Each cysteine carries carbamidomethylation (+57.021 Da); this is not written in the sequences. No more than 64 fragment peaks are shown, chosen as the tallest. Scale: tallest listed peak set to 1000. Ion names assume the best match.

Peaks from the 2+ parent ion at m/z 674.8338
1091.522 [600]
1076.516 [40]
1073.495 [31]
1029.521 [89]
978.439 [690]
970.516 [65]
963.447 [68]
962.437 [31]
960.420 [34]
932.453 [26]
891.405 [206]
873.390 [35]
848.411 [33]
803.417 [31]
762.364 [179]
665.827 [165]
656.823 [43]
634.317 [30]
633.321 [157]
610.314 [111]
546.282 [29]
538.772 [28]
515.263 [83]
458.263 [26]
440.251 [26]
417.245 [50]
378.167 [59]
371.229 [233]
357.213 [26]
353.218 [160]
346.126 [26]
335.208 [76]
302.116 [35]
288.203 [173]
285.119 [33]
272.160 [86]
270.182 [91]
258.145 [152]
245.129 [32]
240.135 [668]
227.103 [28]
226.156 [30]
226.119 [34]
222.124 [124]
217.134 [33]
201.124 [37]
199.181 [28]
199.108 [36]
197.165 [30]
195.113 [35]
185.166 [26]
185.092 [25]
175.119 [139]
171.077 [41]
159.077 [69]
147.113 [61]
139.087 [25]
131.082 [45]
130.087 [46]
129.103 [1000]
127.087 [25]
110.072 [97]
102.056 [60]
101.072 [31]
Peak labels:
a1 102.056
y1 175.119
internal LS 201.124
b2-H2O 240.135
b2 258.145
y2 288.203
internal SEE 346.126
b3-H2O 353.218
b3 371.229
y3 417.245
b4-H2O 440.251
b4 458.263
y10 2+ 610.314
y5 633.321
prec-H2O 2+ 665.827
y6 762.364
y7-H2O 873.390
y7 891.405
y8-H2O 960.420
y8 978.439
y9 1091.522
Top candidate: EKLSEESEELR
Confidence: 0.99
Modifications: none | Chemical formula: C55H93N15O24 | Theoretical neutral mass: 1347.6518 Da | Precursor error: +0.9 ppm | Neutral mass: 1347.653 Da | Peptide ends: one end was not made by the enzyme | Order not fixed by the main ion series: S7-E8

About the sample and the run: Experimental condition: extract: ammonium bicarbonate protein extract, tryptic digest. For digestion, trypsin was used. Peptides were fragmented with HCD and the spectra were recorded on Q Exactive.